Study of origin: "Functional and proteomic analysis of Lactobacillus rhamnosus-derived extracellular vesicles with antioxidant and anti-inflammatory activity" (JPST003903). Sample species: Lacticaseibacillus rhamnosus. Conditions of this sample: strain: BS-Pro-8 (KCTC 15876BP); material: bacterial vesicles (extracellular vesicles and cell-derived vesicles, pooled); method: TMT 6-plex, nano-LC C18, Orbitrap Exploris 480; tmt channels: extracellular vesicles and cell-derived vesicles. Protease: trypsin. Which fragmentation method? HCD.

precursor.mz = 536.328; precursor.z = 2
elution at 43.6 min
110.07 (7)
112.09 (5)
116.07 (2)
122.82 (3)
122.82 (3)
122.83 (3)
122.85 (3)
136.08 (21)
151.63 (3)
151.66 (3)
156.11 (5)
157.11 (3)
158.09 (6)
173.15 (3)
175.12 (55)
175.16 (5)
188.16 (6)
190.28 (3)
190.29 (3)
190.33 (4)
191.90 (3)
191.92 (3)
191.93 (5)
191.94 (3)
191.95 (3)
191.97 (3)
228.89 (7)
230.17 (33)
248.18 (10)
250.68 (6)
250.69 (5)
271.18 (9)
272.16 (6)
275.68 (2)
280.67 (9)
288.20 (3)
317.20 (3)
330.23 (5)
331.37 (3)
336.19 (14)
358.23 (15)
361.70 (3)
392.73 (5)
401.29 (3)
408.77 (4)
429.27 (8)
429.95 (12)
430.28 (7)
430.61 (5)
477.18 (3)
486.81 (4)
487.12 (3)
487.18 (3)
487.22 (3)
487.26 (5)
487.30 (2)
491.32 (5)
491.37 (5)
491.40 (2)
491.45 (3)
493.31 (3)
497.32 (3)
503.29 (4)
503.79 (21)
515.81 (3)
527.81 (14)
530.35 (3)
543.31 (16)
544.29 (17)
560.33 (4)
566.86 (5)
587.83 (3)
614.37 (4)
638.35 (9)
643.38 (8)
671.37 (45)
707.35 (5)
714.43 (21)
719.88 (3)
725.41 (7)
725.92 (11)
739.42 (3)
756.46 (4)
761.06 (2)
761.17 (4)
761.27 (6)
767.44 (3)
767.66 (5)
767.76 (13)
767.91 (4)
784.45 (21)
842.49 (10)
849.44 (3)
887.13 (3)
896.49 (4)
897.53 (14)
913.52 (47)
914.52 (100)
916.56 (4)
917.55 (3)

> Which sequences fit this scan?
[TMT6plex]-QANQILR - 99%

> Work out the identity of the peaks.
y1 = 175.12 | b4 = 671.37 | whole tag = 230.17 | y6 = 714.43 | b5 = 784.45 | b3 = 543.31 | b1 = 358.23 | parent-17(2+) = 527.81 | b6 = 897.53 | y2-17 = 271.18 | b2 = 429.27 | y1-17 = 158.09 | a1 = 330.23 | imm(R-17) = 112.09 | a5 = 756.46 | y1-18 = 157.11 | y2 = 288.20 | y3 = 401.29

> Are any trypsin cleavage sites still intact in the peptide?
None.